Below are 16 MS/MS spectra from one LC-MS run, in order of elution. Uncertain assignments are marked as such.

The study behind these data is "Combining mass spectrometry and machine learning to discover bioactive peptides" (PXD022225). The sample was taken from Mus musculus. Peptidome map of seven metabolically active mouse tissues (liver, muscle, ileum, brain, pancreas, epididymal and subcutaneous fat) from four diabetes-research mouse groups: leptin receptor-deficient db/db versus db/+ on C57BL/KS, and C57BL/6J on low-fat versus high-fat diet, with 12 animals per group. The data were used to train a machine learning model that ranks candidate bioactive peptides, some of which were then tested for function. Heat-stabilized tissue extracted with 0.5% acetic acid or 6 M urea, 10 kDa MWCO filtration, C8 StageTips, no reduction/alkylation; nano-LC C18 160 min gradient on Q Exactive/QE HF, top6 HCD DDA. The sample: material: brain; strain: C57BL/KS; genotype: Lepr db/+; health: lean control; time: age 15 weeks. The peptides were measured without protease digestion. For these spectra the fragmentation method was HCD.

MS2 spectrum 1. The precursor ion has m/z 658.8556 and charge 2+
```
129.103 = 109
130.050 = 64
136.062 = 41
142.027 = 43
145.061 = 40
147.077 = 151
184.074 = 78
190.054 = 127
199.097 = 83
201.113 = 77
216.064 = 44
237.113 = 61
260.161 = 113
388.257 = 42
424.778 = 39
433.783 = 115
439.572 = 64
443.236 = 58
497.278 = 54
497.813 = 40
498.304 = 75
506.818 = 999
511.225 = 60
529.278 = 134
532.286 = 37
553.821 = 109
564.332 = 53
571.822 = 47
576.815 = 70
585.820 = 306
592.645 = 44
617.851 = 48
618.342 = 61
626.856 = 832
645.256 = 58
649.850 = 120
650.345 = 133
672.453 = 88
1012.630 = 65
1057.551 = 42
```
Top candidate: (ac)-M(ox)DPKDRKKIQ (confidence 99%)
Explained peaks: 130.050 -> y1-NH3 | 147.077 -> y1 | 190.054 -> b1 | 260.161 -> y2 | 388.257 -> y3 | 497.813 -> y8-H2O^2 | 498.304 -> y8-NH3^2 | 506.818 -> y8^2 | 529.278 -> b8^2 | 564.332 -> y9^2 | 576.815 -> b9-H2O^2 | 585.820 -> b9^2 | 626.856 -> prec-CH4SO^2 | 645.256 -> b5 | 649.850 -> prec-H2O^2 | 650.345 -> prec-NH3^2 | 672.453 -> y5 | 1012.630 -> y8 | 1057.551 -> b8

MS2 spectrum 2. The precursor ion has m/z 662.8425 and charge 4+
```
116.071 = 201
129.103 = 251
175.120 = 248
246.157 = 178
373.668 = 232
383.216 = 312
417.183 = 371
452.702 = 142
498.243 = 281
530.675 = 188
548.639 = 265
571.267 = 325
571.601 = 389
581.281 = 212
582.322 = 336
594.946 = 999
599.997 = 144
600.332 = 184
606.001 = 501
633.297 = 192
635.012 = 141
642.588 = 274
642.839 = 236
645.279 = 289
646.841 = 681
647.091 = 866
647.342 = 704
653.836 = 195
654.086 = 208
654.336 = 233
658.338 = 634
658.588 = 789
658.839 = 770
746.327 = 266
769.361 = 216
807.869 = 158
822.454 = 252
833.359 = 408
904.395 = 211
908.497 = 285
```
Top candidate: none found

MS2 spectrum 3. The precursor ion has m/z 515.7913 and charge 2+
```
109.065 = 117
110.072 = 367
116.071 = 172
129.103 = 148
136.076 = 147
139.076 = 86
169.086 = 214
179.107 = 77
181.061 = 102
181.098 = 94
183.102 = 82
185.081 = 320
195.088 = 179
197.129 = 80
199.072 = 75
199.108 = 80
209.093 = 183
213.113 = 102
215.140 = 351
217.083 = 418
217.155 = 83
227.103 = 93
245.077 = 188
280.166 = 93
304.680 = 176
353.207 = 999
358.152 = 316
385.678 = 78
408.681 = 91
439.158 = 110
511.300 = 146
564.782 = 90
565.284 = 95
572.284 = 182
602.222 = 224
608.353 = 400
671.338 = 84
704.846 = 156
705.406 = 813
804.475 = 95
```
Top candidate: EPVPPPRAAP (confidence 95%)
Explained peaks: 116.071 -> y1 | 199.108 -> a2 | 209.093 -> b2-H2O | 227.103 -> b2 | 304.680 -> y6^2 | 353.207 -> y7^2 | 511.300 -> y5 | 608.353 -> y6 | 705.406 -> y7 | 804.475 -> y8

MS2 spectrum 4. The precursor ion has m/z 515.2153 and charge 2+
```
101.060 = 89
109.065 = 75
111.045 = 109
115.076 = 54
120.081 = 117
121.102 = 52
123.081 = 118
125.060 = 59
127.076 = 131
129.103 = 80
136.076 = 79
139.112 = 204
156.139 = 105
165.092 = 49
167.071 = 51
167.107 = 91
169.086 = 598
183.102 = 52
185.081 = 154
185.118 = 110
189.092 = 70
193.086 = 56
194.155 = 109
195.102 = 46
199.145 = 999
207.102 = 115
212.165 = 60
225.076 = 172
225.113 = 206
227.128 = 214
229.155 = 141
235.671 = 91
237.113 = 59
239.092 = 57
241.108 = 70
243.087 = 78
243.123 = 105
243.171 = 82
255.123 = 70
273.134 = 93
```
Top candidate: no confident match

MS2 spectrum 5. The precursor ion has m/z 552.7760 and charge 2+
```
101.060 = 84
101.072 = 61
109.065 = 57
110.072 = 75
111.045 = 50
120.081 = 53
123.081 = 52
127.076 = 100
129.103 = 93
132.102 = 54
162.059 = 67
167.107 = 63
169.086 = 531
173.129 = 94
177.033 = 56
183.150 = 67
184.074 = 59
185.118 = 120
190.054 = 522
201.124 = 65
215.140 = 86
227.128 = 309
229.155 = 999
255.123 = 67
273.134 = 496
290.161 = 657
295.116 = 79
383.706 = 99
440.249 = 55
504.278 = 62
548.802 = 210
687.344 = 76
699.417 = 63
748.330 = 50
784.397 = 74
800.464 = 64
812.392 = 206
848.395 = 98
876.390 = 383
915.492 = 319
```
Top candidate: no confident match

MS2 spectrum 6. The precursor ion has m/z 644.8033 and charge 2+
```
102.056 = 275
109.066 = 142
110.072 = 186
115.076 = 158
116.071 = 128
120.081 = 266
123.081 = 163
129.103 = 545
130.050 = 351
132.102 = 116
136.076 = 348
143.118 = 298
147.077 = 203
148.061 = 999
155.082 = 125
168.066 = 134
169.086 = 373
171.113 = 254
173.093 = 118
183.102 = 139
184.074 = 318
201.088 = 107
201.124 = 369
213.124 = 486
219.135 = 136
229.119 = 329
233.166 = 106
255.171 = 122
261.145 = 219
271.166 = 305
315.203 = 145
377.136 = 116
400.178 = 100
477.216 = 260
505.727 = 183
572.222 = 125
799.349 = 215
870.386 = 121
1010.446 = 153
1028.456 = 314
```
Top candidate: VPTDEEQATGLE (confidence 90%)
Explained peaks: 102.056 -> E immonium | 130.050 -> y1-H2O | 148.061 -> y1 | 261.145 -> y2 | 572.222 -> internal-PTDEE | 799.349 -> b7 | 870.386 -> b8 | 1010.446 -> b10-H2O | 1028.456 -> b10

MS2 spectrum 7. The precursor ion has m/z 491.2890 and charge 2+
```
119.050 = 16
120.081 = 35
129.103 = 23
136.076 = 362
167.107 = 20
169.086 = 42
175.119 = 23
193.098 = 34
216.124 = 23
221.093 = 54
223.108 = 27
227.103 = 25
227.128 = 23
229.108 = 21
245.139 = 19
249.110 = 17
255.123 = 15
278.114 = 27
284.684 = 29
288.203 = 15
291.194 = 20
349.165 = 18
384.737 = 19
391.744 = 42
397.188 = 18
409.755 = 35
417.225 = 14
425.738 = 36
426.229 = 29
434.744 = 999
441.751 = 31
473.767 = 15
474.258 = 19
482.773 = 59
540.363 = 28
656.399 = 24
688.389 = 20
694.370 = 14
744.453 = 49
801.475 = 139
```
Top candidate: YGGFLRRI (confidence 85%)
Explained peaks: 120.081 -> F immonium | 136.076 -> Y immonium | 193.098 -> a2 | 221.093 -> b2 | 278.114 -> b3 | 288.203 -> y2 | 409.755 -> y7^2 | 417.225 -> b7-NH3^2 | 425.738 -> b7^2 | 482.773 -> prec-NH3^2 | 540.363 -> y4-NH3 | 694.370 -> b6 | 744.453 -> y6-NH3 | 801.475 -> y7-NH3

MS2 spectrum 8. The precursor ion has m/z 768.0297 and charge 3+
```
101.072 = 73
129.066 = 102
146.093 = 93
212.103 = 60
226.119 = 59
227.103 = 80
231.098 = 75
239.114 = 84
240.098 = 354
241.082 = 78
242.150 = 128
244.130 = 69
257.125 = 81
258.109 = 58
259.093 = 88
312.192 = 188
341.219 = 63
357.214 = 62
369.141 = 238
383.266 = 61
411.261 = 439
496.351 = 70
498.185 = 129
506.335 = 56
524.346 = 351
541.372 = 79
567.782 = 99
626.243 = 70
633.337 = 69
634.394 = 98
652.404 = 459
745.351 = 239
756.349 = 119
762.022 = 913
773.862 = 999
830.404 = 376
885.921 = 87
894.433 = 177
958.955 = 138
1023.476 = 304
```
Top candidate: QQEEQLGPEESREEVRFPD (confidence 99%)
Explained peaks: 101.072 -> a1 | 227.103 -> internal-PE | 231.098 -> y2 | 239.114 -> b2-H2O | 240.098 -> b2-NH3 | 241.082 -> internal-EE-H2O | 242.150 -> internal-QL | 257.125 -> b2 | 258.109 -> internal-QE | 259.093 -> internal-EE | 369.141 -> b3-NH3 | 498.185 -> b4-NH3 | 567.782 -> y9^2 | 626.243 -> b5-NH3 | 633.337 -> y5 | 745.351 -> y12^2 | 756.349 -> b6 | 762.022 -> prec-H2O^3 | 773.862 -> y13^2 | 830.404 -> y14^2 | 885.921 -> y15-NH3^2 | 894.433 -> y15^2 | 958.955 -> y16^2 | 1023.476 -> y17^2

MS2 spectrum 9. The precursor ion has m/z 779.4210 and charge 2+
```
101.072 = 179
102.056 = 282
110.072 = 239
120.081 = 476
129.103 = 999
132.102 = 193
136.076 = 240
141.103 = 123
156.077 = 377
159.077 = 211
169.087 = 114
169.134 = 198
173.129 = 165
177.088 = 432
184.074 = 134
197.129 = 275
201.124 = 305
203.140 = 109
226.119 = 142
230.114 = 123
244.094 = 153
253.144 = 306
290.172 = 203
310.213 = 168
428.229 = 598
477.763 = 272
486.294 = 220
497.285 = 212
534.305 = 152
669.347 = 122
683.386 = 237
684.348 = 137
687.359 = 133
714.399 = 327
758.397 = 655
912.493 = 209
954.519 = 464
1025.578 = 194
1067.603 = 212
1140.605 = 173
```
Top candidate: SRGPVSVTQLDQSAL (confidence 99%)
Explained peaks: 101.072 -> Q immonium | 132.102 -> y1 | 203.140 -> y2 | 290.172 -> y3 | 497.285 -> b5 | 669.347 -> b13-H2O^2 | 683.386 -> b7 | 912.493 -> b9 | 1025.578 -> b10 | 1140.605 -> b11

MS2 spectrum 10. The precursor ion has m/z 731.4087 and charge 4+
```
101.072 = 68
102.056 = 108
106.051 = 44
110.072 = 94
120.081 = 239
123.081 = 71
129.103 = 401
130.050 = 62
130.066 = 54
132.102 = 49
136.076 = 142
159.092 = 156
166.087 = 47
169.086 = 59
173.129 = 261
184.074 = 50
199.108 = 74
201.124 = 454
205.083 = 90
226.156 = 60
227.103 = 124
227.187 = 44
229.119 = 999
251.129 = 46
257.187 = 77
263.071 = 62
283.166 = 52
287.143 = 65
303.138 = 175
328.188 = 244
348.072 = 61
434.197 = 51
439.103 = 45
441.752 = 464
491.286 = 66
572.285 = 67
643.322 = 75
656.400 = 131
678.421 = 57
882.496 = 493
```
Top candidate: unknown

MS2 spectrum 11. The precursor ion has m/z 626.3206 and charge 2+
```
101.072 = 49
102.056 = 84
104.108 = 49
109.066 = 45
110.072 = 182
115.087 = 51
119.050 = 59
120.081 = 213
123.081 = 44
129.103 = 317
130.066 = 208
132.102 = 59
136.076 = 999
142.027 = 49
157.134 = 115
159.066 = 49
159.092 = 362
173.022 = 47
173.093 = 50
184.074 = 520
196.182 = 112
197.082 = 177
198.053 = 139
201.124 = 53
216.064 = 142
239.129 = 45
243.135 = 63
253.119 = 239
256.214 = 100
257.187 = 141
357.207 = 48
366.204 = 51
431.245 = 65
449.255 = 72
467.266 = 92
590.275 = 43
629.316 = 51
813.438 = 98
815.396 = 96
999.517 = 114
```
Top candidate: none found

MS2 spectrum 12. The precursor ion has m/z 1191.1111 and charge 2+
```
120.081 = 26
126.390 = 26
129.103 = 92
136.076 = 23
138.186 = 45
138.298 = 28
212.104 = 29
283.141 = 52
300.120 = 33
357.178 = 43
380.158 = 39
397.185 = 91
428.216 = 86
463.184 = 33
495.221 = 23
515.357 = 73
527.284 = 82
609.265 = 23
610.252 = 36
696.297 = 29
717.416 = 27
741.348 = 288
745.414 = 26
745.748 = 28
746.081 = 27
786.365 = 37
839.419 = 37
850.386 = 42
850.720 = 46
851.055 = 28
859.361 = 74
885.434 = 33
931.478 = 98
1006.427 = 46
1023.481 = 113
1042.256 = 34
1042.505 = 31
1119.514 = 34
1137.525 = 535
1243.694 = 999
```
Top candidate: unknown

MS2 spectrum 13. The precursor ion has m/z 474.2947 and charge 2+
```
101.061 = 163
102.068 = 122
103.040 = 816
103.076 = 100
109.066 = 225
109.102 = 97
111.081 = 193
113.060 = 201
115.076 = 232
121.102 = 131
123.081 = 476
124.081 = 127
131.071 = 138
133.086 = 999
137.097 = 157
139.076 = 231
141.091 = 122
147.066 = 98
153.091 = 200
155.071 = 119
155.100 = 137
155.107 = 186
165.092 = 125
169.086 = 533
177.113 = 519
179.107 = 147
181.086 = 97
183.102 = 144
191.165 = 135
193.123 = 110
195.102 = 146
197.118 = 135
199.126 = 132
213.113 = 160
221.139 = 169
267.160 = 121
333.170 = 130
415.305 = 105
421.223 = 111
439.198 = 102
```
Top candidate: unassigned

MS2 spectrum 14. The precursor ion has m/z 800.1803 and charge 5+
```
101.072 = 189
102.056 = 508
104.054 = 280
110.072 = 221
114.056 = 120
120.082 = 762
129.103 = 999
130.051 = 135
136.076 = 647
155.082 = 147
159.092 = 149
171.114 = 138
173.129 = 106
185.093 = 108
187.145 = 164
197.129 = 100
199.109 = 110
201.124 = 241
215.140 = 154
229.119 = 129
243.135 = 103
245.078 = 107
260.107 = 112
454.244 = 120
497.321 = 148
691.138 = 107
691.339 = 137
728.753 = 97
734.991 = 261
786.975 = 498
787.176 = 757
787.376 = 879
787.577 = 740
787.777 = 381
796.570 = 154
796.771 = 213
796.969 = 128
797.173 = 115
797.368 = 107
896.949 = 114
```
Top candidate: no peptide assigned

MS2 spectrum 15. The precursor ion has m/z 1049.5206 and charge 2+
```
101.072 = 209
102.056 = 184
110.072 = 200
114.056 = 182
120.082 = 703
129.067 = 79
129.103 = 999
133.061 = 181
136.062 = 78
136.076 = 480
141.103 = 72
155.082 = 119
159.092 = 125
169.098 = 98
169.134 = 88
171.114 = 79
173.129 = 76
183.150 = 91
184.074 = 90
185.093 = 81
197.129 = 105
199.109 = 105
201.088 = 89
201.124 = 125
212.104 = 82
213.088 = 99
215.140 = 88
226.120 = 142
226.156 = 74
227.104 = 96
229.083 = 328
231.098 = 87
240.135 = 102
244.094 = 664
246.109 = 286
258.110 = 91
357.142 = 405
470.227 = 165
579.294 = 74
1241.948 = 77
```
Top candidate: no confident match

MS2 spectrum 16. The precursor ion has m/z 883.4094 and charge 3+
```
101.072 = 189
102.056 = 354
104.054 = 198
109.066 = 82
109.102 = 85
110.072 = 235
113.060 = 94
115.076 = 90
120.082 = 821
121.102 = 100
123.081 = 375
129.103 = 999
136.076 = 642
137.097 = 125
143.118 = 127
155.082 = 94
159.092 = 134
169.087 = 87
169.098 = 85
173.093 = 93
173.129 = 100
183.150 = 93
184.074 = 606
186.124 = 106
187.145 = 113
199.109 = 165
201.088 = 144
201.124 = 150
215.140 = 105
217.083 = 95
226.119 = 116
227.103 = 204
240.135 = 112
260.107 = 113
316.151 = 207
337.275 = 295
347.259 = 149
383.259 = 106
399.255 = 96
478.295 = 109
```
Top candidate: no confident match